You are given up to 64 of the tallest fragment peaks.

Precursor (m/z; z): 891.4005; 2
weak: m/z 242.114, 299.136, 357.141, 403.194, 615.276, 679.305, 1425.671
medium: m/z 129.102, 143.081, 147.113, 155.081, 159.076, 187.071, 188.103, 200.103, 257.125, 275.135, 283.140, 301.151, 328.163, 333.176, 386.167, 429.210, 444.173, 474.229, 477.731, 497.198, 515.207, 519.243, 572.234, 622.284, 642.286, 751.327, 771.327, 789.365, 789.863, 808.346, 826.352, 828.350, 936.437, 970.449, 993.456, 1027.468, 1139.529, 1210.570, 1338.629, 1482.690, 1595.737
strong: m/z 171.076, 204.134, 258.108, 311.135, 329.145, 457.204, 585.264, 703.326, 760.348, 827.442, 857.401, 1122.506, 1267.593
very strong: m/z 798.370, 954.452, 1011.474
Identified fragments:
mz,ion
129.102,y1-H2O
143.081,int P(ox)G-CO
147.113,y1
155.081,int GP
159.076,a2
171.076,int P(ox)G
187.071,b2
200.103,int AQ
204.134,y2
242.114,int GPS
257.125,int GAQ
258.108,int P(ox)GS
283.140,int QGP
299.136,int GPSG
328.163,int AGAQ
329.145,a4
333.176,y3
357.141,b4
386.167,int P(ox)GSAG
444.173,b5
457.204,int P(ox)GSAGA
477.731,y10^2
497.198,b6-H2O
515.207,b6
519.243,y5
572.234,b7
703.326,y7
760.348,y8
771.327,b9
789.365,y18-H2O^2
789.863,y18-NH3^2
798.370,y18^2
828.350,b10
857.401,y9
936.437,y10-H2O
954.452,y10
993.456,y11-H2O
1011.474,y11
1122.506,y12-NH3
1139.529,y12
1210.570,y13
1267.593,y14
1338.629,y15
1425.671,y16
1482.690,y17
1595.737,y18
Candidate sequences: {"GEP(ox)GSAGAQGPPGPSGEEGK": 0.90}
Modifications: oxidation on P3
Calculated mass: 1780.7864 Da
Bond coverage: 16 of 19
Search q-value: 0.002
Protein: Collagen alpha-2(I) chain (COL1A2, O46392)
Taxon: Canis lupus
Order not fixed by the main ion series: G1-E2, P14-S15, G16-E17

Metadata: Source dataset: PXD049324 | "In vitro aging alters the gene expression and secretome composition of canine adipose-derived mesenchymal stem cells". Derived from Canis lupus familiaris. Recorded for this sample: strain: adipose-derived mesenchymal stem cells; material: secretome (conditioned culture medium); health: healthy donor; medium: serum-free DMEM low glucose, 48 h; extract: TCA/deoxycholate protein precipitation, trypsin digest. Proteins were cut into peptides with trypsin. The peptides were measured on Q Exactive Plus.